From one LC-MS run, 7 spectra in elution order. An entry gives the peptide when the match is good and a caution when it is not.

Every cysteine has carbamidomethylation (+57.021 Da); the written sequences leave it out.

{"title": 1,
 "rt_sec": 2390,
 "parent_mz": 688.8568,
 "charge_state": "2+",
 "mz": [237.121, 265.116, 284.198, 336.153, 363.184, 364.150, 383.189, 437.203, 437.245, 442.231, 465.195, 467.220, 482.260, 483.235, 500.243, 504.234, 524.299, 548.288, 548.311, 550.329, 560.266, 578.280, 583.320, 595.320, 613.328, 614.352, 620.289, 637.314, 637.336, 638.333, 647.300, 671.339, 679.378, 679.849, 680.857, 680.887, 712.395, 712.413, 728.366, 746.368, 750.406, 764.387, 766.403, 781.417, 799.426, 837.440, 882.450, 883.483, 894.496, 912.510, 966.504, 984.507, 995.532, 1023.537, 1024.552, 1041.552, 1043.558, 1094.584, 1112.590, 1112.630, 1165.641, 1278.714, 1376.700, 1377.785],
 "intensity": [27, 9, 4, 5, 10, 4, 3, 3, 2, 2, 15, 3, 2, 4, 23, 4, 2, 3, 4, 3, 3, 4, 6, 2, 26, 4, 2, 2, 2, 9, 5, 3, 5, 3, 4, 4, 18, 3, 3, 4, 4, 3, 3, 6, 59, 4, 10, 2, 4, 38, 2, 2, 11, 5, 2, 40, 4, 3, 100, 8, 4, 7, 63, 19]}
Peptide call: TYAELSVLHSEK
Confidence: high, 99%
Fragment assignments: 363.184 is y3 | 500.243 is y4 | 613.328 is y5 | 712.395 is y6 | 799.426 is y7 | 912.510 is y8 | 1041.552 is y9 | 1112.590 is y10 | 638.333 is y11^2 | 265.116 is b2 | 336.153 is b3 | 465.195 is b4 | 578.280 is b5 | 595.320 is y5-18 | 781.417 is y7-18 | 894.496 is y8-18 | 1023.537 is y9-18 | 1094.584 is y10-18 | 548.288 is y10-17^2 | 560.266 is b5-18 | 647.300 is b6-18 | 746.368 is b7-18 | 237.121 is a2 | 437.203 is a4 | 679.849 is prec-18^2 | 1376.700 is prec | 364.150 is int. YAE | 437.245 is int. SVLH | 467.220 is int. LHSE

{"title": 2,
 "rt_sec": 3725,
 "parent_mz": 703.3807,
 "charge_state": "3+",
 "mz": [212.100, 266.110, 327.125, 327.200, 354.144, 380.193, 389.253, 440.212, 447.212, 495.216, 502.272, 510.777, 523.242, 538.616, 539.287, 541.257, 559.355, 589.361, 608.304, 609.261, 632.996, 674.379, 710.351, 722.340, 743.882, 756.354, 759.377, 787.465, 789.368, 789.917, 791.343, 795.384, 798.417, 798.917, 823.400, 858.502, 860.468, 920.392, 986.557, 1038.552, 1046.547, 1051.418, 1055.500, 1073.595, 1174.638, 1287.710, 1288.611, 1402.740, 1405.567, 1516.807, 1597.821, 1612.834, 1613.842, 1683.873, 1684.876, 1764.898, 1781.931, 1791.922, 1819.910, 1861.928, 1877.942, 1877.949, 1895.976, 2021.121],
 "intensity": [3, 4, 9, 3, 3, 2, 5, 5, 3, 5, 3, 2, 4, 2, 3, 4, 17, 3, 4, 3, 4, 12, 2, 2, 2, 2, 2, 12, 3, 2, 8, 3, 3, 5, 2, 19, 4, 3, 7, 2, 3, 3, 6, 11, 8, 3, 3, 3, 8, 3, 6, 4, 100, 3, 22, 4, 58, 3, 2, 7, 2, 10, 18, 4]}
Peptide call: VLNPAPNDLTSQALDGLNKK
Confidence: high, 99%
Fragment assignments: 389.253 is y3 | 559.355 is y5 | 674.379 is y6 | 787.465 is y7 | 858.502 is y8 | 986.557 is y9 | 1073.595 is y10 | 1174.638 is y11 | 1287.710 is y12 | 1402.740 is y13 | 1613.842 is y15 | 1684.876 is y16 | 1781.931 is y17 | 1895.976 is y18 | 327.200 is b3 | 798.417 is y15-18^2 | 798.917 is y15-17^2 | 1764.898 is y17-17 | 1877.949 is y18-18 | 212.100 is int. NP | 380.193 is int. NPAP | 440.212 is int. PNDL | 495.216 is int. PAPND | 541.257 is int. PNDLT | 608.304 is int. PAPNDL

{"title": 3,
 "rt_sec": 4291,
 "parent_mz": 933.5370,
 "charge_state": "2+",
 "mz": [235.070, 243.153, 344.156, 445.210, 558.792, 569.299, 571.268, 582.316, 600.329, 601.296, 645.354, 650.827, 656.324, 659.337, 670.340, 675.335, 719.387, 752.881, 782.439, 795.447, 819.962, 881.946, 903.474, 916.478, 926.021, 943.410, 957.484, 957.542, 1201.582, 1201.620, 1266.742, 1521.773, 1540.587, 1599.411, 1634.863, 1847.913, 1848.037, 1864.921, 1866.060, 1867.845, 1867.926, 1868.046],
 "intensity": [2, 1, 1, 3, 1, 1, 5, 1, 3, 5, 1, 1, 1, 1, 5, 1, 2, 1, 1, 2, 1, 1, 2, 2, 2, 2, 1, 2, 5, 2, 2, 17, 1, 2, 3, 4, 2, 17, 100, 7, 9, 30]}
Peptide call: KTQLEPLVAQIQEQLK
Confidence: low, 60%
Fragment assignments: 645.354 is y5 | 957.542 is y8 | 1266.742 is y11 | 600.329 is b5 | 582.316 is b5-18 | 1866.060 is prec

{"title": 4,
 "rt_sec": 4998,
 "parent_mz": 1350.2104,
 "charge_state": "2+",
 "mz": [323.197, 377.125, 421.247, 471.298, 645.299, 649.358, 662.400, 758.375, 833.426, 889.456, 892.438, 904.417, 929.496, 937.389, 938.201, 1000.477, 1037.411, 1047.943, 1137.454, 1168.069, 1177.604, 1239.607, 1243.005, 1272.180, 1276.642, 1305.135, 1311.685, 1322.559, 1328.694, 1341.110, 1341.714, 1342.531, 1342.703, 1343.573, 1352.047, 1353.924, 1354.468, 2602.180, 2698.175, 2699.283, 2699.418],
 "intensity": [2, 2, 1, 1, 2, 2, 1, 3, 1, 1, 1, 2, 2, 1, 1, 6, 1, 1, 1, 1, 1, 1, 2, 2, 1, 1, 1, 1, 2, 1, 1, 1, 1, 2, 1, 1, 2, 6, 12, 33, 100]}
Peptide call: SAVIQCVNQPAASLTVQQAAIQVFR
Confidence: low, 60%
Fragment assignments: 421.247 is y3 | 662.400 is y5 | 758.375 is b7 | 1000.477 is b9 | 1239.607 is b12 | 1341.714 is prec-17^2

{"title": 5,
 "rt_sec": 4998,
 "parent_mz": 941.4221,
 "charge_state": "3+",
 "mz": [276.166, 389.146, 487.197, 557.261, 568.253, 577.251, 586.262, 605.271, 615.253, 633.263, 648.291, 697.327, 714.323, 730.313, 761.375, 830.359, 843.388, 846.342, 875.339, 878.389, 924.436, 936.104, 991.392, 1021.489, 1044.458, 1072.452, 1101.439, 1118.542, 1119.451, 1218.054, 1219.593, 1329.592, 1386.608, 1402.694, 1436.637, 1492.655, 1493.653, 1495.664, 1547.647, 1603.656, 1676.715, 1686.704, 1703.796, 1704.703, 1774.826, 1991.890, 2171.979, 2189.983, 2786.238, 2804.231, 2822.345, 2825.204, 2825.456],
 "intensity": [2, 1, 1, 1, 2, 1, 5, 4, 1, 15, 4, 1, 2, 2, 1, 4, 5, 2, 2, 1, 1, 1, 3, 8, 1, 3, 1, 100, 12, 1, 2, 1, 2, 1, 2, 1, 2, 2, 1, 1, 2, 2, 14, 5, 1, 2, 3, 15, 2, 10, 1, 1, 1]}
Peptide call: WSDPFPTCGAPLGCGTPPYLADADTR
Confidence: high, 99%
Fragment assignments: 276.166 is y2 | 577.251 is y5 | 648.291 is y6 | 761.375 is y7 | 924.436 is y8 | 1021.489 is y9 | 1118.542 is y10 | 1219.593 is y11 | 1436.637 is y13 | 1493.653 is y14 | 1703.796 is y16 | 1774.826 is y17 | 1991.890 is y19 | 2189.983 is y21 | 389.146 is b3 | 633.263 is b5 | 730.313 is b6 | 991.392 is b8 | 1119.451 is b10 | 1329.592 is b12 | 1386.608 is b13 | 1603.656 is b15 | 1704.703 is b16 | 2171.979 is y21-18 | 615.253 is b5-18 | 1101.439 is b10-18 | 1686.704 is b16-18 | 605.271 is a5 | 1676.715 is a16 | 487.197 is int. PTCGA | 586.262 is int. PLGCGT

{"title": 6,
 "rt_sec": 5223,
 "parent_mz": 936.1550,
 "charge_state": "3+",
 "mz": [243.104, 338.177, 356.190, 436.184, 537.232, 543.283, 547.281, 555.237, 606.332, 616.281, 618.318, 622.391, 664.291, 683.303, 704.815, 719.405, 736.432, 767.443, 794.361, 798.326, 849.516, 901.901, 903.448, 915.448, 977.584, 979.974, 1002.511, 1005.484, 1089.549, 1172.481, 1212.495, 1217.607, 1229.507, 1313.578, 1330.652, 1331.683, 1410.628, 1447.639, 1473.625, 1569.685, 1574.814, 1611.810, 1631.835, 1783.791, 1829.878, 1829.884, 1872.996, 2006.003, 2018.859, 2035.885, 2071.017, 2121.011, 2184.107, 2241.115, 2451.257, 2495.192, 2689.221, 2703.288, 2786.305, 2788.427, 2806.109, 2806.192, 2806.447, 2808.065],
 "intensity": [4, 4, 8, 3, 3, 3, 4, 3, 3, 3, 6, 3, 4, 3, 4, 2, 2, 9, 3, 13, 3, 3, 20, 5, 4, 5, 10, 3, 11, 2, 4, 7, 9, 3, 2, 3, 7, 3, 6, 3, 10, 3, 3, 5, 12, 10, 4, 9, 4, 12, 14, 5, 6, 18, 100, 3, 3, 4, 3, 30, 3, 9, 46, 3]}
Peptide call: QNIPIGLLQPAPAVFYDYYEPNRK
Confidence: fairly high, 90%
Fragment assignments: 1829.884 is y15 | 915.448 is y15^2 | 2071.017 is y17 | 2184.107 is y18 | 2241.115 is y19 | 2451.257 is y21 | 243.104 is b2 | 356.190 is b3 | 736.432 is b7 | 849.516 is b8 | 977.584 is b9 | 1217.607 is y21-17^2 | 338.177 is b3-18 | 606.332 is b6-17 | 719.405 is b7-17 | 2806.447 is prec | 622.391 is int. PIGLLQ

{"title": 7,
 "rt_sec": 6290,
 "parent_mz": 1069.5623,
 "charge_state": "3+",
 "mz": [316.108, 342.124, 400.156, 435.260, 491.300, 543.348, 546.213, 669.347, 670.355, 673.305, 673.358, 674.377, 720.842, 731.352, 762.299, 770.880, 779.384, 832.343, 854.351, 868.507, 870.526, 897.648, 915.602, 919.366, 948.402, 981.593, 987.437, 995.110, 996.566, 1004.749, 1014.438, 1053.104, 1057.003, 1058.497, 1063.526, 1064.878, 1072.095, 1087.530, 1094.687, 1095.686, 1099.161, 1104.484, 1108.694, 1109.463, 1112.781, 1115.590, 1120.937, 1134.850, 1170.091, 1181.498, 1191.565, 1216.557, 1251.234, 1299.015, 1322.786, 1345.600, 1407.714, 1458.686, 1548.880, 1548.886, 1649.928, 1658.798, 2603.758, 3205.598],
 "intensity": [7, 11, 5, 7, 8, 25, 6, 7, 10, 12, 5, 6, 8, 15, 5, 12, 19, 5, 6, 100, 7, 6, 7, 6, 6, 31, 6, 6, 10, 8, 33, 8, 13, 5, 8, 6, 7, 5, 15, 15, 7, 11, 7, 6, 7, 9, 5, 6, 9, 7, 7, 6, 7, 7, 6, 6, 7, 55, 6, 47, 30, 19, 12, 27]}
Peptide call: DAETQTDASIAIEIVTPEDIILPLDPVSLK
Confidence: fairly high, 90%
Fragment assignments: 543.348 is y5 | 868.507 is y8 | 981.593 is y9 | 491.300 is y9^2 | 1094.687 is y10 | 1322.786 is y12 | 1548.886 is y14 | 1649.928 is y15 | 316.108 is b3 | 832.343 is b8 | 919.366 is b9 | 1216.557 is b12 | 1345.600 is b13 | 1458.686 is b14 | 1658.798 is b16 | 1014.438 is b10-18 | 1095.686 is y10 M+1

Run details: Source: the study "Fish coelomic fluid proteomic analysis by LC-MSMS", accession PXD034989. The protease used was trypsin. Recorded on timsTOF Pro.